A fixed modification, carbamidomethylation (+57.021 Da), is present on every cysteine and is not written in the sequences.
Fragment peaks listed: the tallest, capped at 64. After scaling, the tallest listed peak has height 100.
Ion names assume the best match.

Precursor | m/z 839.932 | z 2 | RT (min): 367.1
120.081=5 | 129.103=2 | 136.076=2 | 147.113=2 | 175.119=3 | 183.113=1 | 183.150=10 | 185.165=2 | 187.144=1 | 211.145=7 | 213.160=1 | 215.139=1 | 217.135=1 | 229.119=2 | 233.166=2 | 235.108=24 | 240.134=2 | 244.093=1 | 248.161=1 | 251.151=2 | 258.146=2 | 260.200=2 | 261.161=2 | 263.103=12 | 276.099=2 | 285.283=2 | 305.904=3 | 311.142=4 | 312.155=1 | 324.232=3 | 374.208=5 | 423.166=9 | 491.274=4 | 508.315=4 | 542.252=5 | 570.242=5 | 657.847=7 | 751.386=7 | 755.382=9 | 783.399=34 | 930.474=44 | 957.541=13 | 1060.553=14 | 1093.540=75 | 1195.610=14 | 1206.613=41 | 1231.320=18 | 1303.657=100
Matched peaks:
147.113	y(1)+ +K
248.161	y(2)+ +T
508.315	y(4)+ +FL
783.399	y(6)+ +GW(diox)
930.474	y(7)+ +F
1093.540	y(8)+ +Y
1206.613	y(9)+ +L
1303.657	y(10)+ +P
263.103	b(2)+ +DF
129.103	y(1)-H2O+
235.108	a(2)+
183.150	int(LP-CO)
187.144	int(LT-CO)
211.145	int(LP)
215.139	int(LT)
233.166	int(FL-CO)
261.161	int(FL)
276.099	int(GW(diox))
311.142	int(YF)
374.208	int(PLY)
423.166	int(FGW(diox))
120.081	immonium F
136.076	immonium Y
Candidate sequences: {"DFLPLYFGW(diox)FLTK": 0.90}
Modified residues: dioxidation on W9 | Molecular formula: C86H115N15O20 | Theoretical neutral mass: 1677.8443 Da | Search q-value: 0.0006 | Taxon: Homo sapiens | Order taken from the database: D1-F2, G8-W9, F10-L11

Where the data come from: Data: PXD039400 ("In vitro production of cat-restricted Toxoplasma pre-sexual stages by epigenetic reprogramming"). The study covers Homo sapiens and Toxoplasma gondii RH. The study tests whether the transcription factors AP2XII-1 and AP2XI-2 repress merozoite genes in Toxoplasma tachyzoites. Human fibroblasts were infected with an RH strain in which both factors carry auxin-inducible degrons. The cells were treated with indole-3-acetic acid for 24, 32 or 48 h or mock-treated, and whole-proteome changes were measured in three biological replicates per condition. Recorded for this sample: strain: RH AP2XII-1 mAID / AP2XI-2 mAID; material: infected human foreskin fibroblast cells; genotype: AP2XII-1 and AP2XI-2 conditional double knockdown (auxin-inducible degron); treatment: indole-3-acetic acid (AP2 depletion); time: 48 h; medium: DMEM with 10% fetal bovine serum. Digested with trypsin. For these measurements the instrument was Q Exactive HF.